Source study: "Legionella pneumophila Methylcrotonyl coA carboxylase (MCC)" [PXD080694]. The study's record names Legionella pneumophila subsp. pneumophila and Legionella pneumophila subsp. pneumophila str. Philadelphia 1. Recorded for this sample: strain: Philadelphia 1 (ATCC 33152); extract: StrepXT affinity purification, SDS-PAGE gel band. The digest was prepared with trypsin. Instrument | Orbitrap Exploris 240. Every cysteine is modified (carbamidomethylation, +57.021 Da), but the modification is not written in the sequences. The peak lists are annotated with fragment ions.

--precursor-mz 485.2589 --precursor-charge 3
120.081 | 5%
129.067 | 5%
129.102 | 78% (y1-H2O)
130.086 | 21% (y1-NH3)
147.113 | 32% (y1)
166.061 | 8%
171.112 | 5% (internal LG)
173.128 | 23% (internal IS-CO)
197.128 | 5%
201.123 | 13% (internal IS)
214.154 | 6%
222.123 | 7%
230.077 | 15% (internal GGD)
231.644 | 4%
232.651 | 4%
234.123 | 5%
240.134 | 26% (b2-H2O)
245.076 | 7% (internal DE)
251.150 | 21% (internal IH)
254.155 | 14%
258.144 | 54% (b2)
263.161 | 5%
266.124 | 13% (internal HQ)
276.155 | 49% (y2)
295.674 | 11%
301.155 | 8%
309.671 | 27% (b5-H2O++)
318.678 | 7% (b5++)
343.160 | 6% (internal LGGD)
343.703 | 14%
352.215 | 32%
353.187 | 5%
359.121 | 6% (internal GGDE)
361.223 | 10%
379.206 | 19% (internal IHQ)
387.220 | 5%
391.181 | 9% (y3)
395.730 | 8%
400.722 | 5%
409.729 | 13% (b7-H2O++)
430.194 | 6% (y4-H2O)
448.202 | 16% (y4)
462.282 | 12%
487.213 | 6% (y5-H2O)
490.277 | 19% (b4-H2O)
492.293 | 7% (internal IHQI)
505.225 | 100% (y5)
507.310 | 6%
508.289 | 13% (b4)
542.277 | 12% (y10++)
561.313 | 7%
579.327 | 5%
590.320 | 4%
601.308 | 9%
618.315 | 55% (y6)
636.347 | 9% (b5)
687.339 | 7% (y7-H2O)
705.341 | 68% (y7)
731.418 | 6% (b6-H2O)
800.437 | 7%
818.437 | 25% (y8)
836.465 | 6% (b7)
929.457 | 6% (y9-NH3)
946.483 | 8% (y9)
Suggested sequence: EKIHQISLGGDEK [very high, 99%]
Formula: C62H104N18O22; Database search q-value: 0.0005; Protein match: Propionyl CoA carboxylase beta subunit (lpg1827, Q5ZUH1); Protein's organism: Legionella pneumophila; Neutral mass: 1452.755 Da